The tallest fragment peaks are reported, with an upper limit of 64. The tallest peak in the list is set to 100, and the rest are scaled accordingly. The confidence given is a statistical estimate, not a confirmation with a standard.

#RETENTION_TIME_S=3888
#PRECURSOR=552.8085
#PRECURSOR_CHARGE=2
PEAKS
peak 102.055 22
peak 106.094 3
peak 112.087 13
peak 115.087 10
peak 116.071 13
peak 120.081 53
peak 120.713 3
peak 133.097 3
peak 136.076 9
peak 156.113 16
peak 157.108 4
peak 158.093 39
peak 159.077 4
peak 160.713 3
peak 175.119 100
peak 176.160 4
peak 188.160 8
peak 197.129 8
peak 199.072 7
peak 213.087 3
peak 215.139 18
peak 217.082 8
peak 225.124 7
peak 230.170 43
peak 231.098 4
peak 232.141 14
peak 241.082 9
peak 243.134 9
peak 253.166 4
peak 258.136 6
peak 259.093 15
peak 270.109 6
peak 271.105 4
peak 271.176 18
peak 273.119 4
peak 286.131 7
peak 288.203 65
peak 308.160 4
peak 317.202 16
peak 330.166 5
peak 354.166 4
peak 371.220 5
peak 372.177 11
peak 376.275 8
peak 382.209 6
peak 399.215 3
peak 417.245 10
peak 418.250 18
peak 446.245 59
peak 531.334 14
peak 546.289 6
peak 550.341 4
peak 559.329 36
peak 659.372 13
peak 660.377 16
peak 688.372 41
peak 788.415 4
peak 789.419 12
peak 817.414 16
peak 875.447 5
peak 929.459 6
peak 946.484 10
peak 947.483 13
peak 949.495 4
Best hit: [TMT6plex]-SEIEELR (very likely, 95%)
Calculated mass: 1103.6025 Da | Bonds covered: 6 of 6 | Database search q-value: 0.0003 | Precursor neutral mass: 1103.602 Da | Residues the ladder does not order: none
Fragment ions: 102.055: imm(E), 112.087: imm(R-NH3), 157.108: y1-H2O, 158.093: y1-NH3, 175.119: y1, 215.139: int. EI-CO, 225.124: int. EI-H2O, 230.170: tag ion, 231.098: int. EE-CO, 241.082: int. EE-H2O, 243.134: int. EI, 259.093: int. EE, 271.176: y2-NH3, 288.203: y2, 317.202: b1, 354.166: int. EIE-H2O, 372.177: int. EIE, 417.245: y3, 418.250: a2, 446.245: b2, 531.334: a3, 546.289: y4, 559.329: b3, 659.372: y5, 660.377: a4, 688.372: b4, 788.415: y6, 789.419: a5, 817.414: b5

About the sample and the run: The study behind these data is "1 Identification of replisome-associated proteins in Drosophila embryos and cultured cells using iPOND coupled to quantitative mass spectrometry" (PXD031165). This one is from Drosophila melanogaster. Experimental condition: material: whole embryos; time: 3-5 h after egg laying (post-MZT); extract: iPOND streptavidin pull-down of EdU-labelled nascent chromatin; multiplexed conditions: EdU pulse and thymidine chase replicates. The digesting enzyme was trypsin. The data were collected using HCD fragmentation.